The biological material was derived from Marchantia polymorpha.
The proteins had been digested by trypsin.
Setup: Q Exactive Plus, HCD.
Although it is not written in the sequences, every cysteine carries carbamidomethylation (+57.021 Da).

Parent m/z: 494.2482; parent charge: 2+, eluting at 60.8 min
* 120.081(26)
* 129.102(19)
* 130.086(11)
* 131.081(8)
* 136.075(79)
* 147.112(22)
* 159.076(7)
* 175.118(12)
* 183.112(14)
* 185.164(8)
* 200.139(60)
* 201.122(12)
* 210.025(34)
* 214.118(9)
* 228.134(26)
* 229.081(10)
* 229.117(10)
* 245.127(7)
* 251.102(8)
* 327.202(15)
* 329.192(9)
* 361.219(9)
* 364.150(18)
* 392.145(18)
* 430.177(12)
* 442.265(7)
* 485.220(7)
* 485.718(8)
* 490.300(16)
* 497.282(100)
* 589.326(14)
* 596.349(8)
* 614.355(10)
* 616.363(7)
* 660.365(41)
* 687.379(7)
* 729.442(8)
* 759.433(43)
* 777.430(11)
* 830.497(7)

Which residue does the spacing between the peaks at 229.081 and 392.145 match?
With a residue mass of 163.063, tyrosine (Y) matches the gap of 163.064.

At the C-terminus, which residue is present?
The residue is arginine (R).

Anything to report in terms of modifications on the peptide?
Yes. Mods: acetylation on the N-terminus.

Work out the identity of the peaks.
| m/z | ion |
|---|---|
| 136.075 | Y immonium |
| 175.118 | y1 |
| 229.081 | b2 |
| 329.192 | y3 |
| 364.150 | a3 |
| 392.145 | b3 |
| 497.282 | y5 |
| 596.349 | y6 |

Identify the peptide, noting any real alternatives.
#1 (+42.01)-ADYVPAPGR: secure, 99%

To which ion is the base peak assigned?
The signal at m/z 497.282 is annotated y5: the last 5 residues (PAPGR), charge 1+.